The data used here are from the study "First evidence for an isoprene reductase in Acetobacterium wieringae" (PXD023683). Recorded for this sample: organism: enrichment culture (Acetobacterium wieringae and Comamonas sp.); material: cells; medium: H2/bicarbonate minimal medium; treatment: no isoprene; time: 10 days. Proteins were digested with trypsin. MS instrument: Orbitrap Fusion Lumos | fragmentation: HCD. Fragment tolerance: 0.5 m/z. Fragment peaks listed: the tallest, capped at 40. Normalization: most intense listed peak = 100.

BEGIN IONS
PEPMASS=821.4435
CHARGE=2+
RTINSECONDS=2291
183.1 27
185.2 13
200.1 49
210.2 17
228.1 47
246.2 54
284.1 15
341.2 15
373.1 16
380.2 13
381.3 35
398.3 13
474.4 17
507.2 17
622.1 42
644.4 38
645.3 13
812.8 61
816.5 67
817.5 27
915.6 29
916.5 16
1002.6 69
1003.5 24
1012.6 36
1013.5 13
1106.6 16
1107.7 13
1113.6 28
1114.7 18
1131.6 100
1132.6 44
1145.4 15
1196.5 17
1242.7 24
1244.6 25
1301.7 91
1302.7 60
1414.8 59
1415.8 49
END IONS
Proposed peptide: QVIGIESVGDAVLDAR
Estimated confidence: 0.99
Also possible: n/a
Formula: C70H120N20O25; Calculated mass: 1640.8733 Da; Share of listed intensity explained: 80%; Bonds covered: 10 of 15; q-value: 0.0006; Precursor neutral mass: 1640.872 Da; Stretches of unproven order: Q1-V2, G9-D10, A11-V12, L13-D14, A15-R16
Assigned peaks: y2 246.2, y4 474.4, y6 644.4, y8 816.5, y9 915.6, y10 1002.6, y11 1131.6, y12 1244.6, y13 1301.7, y14 1414.8, b2 228.1, b3 341.2, b4 398.3, y11-H2O 1113.6, b2-H2O 210.2, b4-H2O 380.2, b4-NH3 381.3, a2 200.1, precursor-H2O++ 812.8, y6 iso1 645.3, y8 iso1 817.5, y9 iso1 916.5, y10 iso1 1003.5, y11-H2O iso1 1114.7, y11 iso1 1132.6, y13 iso1 1302.7, y14 iso1 1415.8